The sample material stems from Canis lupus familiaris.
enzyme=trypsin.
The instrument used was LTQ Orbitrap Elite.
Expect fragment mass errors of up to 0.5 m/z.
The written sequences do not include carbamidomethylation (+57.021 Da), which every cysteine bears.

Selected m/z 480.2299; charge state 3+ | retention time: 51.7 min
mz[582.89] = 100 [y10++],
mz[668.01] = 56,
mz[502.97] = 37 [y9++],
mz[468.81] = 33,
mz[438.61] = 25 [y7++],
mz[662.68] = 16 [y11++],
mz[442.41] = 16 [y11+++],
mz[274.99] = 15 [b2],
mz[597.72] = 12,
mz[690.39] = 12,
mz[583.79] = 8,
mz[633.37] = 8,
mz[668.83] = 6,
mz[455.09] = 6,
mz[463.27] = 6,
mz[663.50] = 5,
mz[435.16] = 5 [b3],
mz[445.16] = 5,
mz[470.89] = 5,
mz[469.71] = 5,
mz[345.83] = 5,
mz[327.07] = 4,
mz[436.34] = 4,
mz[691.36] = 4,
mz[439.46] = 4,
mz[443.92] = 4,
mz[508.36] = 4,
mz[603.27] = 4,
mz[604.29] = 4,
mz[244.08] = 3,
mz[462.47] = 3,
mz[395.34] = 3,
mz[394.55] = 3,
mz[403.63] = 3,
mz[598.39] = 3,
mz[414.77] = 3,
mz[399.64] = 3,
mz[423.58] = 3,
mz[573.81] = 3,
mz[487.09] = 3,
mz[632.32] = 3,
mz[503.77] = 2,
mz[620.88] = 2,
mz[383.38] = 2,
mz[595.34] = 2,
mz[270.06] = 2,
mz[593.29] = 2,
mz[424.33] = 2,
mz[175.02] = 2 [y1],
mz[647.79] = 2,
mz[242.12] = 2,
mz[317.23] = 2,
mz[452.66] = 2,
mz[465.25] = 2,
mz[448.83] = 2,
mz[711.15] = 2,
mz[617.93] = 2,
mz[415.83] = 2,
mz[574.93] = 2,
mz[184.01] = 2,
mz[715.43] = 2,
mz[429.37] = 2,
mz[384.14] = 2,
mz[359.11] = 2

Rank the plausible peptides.
NCCGASRPFTIR 99%

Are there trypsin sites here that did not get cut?
None were missed.

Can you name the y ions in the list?
y1, y7, y9, y10 and y11.

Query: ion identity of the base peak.
m/z 582.89, ion y10++, the last 10 residues (CGASRPFTIR), charge 2+.